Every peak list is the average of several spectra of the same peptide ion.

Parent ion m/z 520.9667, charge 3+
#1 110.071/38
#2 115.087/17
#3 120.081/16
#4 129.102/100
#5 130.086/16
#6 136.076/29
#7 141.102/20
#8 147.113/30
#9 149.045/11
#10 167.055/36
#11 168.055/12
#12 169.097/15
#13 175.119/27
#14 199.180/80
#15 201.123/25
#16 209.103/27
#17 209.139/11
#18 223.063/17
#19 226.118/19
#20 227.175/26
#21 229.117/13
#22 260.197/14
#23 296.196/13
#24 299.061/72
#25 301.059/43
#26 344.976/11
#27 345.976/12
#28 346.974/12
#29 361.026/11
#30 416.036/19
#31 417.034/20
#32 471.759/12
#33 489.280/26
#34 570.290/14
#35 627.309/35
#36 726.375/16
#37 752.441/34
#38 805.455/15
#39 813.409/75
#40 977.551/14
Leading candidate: IKDINPQGINHALK
Posterior probability: 90%
Mods: none
Molecular formula: C69H117N21O20
Explained intensity: 26%
Species: Escherichia coli
Ions assigned: 110.071 -> H immonium | 129.102 -> y1-H2O | 130.086 -> y1-NH3 | 147.113 -> y1 | 260.197 -> y2 | 489.280 -> y9++ | 752.441 -> y7 | 977.551 -> y9

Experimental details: Origin (species): Escherichia coli. Tandem mass spectra were obtained by HCD.